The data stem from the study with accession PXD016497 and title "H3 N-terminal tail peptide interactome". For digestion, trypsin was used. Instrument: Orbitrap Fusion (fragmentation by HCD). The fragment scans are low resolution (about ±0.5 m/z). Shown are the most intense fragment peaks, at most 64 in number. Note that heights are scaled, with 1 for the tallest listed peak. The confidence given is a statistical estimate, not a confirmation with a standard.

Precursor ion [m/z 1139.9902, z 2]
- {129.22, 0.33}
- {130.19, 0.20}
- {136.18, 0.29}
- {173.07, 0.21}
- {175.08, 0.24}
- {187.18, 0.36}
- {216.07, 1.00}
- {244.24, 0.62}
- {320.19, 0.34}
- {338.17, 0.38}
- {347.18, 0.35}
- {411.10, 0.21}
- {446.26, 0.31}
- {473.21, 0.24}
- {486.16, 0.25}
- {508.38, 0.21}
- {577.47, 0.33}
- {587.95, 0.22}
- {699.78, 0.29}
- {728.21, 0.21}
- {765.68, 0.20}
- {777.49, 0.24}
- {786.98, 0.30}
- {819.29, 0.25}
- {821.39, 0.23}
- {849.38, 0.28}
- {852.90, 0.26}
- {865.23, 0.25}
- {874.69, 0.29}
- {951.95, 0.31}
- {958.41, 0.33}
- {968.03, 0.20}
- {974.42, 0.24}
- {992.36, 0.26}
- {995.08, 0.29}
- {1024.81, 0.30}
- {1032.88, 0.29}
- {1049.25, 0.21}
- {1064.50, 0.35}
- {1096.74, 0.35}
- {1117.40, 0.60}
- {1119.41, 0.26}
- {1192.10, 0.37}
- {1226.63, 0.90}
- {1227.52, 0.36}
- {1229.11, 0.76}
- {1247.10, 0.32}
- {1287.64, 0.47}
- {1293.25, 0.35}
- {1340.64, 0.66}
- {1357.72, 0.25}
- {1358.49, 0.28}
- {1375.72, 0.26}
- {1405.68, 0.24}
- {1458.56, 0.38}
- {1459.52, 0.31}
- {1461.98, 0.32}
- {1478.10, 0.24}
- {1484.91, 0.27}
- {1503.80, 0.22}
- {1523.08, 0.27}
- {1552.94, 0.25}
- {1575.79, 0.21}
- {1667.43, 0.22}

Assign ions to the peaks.
175.08 = y1+ +R; 446.26 = y4+ +SAL; 577.47 = y5+ +M; 777.49 = y7+ +EA; 992.36 = y9+ +TN; 1226.63 = y11+ +SF; 1357.72 = y12+ +M; 1458.56 = y13+ +T; 1032.88 = y19++; 1096.74 = y20++ +Q; 216.07 = b2+ +SQ; 347.18 = b3+ +M; 821.39 = b8+; 1287.64 = b12+; 974.42 = y9-H2O+; 473.21 = b5-H2O+; 1227.52 = y11+ isotope; 1459.52 = y13+ isotope

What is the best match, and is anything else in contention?
#1 SQMGSSDQTMSFTNEAMSALR (near certain, 99%)

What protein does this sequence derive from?
Mitotic spindle assembly checkpoint protein MAD1 (mad1l1.L, A0A8J1LRU7), residues 483 to 503.

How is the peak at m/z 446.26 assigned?
m/z 446.26 is labelled y4+, which refers to the last 4 residues (SALR), charge 1+.